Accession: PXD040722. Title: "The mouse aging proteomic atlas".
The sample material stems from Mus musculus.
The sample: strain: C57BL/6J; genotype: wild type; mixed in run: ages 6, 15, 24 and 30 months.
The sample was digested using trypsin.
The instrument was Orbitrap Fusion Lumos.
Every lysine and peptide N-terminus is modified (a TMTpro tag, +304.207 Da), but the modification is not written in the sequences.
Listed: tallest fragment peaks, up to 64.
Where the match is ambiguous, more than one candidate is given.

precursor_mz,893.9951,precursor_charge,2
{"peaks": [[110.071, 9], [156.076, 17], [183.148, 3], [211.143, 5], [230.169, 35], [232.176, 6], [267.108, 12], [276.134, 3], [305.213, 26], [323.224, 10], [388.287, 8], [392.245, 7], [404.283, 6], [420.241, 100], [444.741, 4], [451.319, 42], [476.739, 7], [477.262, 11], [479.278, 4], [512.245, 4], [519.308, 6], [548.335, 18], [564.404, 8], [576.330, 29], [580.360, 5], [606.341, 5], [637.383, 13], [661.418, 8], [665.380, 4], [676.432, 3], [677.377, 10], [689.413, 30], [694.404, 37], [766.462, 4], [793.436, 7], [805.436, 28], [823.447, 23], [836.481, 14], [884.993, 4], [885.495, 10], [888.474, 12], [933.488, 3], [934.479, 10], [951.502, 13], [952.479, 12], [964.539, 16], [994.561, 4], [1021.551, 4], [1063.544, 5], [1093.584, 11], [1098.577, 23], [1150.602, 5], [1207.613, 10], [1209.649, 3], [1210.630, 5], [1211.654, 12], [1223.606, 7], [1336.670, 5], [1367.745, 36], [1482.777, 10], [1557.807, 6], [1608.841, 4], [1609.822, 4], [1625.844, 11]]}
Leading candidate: N(+0.98)GVIFQEGGEK
Assignment confidence: firm
Also possible: nothing close
Intensity explained: 67%
Bond coverage: 10 of 10
Measured neutral mass: 1785.976 Da
Order taken from the database: none
Fragment ions: 276.13 int FQ | 305.21 intact tag | 392.25 a1 | 420.24 b1 | 451.32 y1 | 477.26 b2 | 548.34 a3 | 576.33 b3 | 580.36 y2 | 637.38 y3 | 661.42 a4 | 677.38 y4-NH3 | 689.41 b4 | 694.40 y4 | 805.44 y5-H2O | 823.45 y5 | 836.48 b5 | 884.99 p-H2O^2+ | 933.49 y6-H2O | 934.48 y6-NH3 | 951.50 y6 | 964.54 b6 | 1093.58 b7 | 1098.58 y7 | 1150.60 b8 | 1211.65 y8 | 1336.67 b10 | 1367.75 y10